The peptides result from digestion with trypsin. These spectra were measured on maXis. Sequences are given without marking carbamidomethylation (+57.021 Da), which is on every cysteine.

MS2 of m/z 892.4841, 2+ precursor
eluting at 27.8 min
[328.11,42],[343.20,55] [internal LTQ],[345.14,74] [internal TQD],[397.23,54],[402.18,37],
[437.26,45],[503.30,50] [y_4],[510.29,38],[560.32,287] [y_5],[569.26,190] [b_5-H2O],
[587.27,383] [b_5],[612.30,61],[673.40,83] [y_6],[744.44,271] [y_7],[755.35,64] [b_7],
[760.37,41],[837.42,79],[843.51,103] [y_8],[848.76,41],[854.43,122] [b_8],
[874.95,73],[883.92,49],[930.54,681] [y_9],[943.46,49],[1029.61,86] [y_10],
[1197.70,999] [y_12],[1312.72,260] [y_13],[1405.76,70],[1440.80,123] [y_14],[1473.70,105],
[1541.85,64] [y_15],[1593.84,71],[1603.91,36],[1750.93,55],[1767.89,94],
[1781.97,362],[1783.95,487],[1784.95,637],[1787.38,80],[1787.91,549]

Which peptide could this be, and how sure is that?
ELTQDPAVSVALGQTVR (99%)

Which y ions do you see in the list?
y4, y5, y6, y7, y8, y9, y10, y12, y13, y14 and y15.

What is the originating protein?
Immunoglobulin lambda variable 3-19 (IGLV3-19, P01714), residues 22 to 38.